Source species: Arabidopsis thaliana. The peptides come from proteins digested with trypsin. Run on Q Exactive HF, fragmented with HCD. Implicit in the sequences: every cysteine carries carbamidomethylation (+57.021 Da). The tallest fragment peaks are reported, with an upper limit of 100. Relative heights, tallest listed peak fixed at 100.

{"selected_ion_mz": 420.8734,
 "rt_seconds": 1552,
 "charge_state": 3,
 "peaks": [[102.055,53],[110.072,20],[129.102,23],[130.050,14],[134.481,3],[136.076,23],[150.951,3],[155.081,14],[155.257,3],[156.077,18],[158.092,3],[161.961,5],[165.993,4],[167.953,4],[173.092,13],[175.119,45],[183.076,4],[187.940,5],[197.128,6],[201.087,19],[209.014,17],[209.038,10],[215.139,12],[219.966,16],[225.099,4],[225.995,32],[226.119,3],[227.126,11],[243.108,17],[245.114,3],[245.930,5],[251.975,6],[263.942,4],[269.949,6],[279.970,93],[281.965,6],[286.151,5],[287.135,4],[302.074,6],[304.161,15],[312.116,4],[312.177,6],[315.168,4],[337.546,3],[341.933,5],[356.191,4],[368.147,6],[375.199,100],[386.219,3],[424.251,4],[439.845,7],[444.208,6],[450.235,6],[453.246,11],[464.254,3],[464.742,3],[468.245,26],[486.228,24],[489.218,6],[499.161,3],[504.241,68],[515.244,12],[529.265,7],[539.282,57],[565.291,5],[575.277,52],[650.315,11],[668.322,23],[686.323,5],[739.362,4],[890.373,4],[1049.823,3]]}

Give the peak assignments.
175.119 y1 | 304.161 y2 | 375.199 y3 | 504.241 y4 | 575.277 y5 | 890.373 y8 | 686.323 b6 | 158.092 y1-NH3 | 286.151 y2-H2O | 287.135 y2-NH3 | 486.228 y4-H2O | 468.245 b4-H2O | 539.282 b5-H2O | 668.322 b6-H2O | 739.362 b7-H2O | 102.055 a1 | 215.139 a2 | 173.092 internal AE-CO | 183.076 internal AE-H2O | 201.087 internal AE | 315.168 internal KDA | 444.208 internal KDAE

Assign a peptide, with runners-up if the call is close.
EIKDAEAEAER
Probability correct: 99%

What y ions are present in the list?
y1, y2, y3, y4, y5 and y8.

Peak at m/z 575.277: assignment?
Peak m/z 575.277 -> y5: the last 5 residues (AEAER), charge 1+.

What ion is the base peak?
m/z 375.199, ion y3, the last 3 residues (AER), charge 1+.